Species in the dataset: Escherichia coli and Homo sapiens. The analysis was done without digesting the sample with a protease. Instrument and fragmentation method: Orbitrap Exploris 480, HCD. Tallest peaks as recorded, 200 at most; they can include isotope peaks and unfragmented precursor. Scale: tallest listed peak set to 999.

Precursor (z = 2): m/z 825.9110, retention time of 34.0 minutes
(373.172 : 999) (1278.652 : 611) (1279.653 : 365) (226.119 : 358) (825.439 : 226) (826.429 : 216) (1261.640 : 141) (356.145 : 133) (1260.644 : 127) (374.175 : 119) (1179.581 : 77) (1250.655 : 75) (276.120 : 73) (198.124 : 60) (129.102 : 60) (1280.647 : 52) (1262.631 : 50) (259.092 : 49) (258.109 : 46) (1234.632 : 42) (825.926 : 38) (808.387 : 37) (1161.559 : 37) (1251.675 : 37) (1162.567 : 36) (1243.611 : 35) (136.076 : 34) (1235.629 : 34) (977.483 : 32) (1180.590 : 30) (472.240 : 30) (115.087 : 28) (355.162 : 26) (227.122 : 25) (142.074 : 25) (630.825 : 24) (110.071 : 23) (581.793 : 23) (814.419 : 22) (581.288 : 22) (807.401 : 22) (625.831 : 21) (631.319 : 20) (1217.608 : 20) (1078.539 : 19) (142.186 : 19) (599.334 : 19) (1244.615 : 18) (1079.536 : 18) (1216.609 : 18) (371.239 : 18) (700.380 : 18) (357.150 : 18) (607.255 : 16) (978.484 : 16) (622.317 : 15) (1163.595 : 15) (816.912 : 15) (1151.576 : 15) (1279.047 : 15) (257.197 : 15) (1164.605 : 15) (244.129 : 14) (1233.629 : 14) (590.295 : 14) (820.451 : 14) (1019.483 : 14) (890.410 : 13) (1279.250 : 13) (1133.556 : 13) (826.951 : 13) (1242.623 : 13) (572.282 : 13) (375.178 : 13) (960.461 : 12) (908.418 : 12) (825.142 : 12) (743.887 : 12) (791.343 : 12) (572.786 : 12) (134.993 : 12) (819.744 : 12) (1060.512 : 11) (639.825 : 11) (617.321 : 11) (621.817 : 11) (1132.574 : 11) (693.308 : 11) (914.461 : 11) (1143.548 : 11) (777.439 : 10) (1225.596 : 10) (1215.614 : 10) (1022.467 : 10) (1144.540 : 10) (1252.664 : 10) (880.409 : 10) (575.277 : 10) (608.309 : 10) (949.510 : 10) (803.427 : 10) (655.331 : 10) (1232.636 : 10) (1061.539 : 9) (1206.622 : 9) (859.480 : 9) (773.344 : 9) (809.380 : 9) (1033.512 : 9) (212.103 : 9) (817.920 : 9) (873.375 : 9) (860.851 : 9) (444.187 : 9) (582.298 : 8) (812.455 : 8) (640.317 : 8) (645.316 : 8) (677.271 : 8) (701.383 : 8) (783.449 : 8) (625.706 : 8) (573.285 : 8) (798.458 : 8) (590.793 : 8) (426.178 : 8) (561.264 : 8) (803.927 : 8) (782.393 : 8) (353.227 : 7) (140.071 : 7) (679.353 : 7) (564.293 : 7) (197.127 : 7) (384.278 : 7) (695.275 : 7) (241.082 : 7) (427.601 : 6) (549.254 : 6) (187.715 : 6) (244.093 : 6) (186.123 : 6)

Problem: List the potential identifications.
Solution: KKNPMTNYTTVPQE
Match probability: 99%

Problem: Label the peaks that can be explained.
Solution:
136.076	Imm-Y
197.127	internal VP
198.124	internal PQ-CO
212.103	internal NP
226.119	internal PQ
227.122	internal PQ isotope
257.197	b2
258.109	y2-H2O
259.092	y2-NH3
276.120	y2
353.227	b3-H2O
355.162	y3-H2O
356.145	y3-NH3
357.150	y3-NH3 isotope
371.239	b3
373.172	y3
374.175	y3 isotope
375.178	y3 2nd isotope
444.187	internal NPMT
472.240	y4
581.288	b10-H2O++
581.793	b10-H2O++ isotope
582.298	b10-H2O++ 2nd isotope
590.295	b10++
590.793	b10++ isotope
599.334	b5
607.255	internal PMTNY
630.825	b11-H2O++
639.825	b11++
679.353	b12-H2O++
700.380	b6
701.383	b6 isotope
814.419	b7
816.912	prec-H2O++
960.461	b8-NH3
977.483	b8
978.484	b8 isotope
1078.539	b9
1079.536	b9 isotope
1179.581	b10
1180.590	b10 isotope
1250.655	a11
1260.644	b11-H2O
1261.640	b11-H2O isotope
1278.652	b11
1279.653	b11 isotope
1280.647	b11 2nd isotope

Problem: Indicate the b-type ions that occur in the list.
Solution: b2, b3, b5, b6, b7, b8, b9, b10 and b11.

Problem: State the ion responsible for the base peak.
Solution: Ion: y3. m/z: 373.172. Corresponds to the last 3 residues (PQE), charge 1+.

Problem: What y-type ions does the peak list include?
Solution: y2, y3 and y4.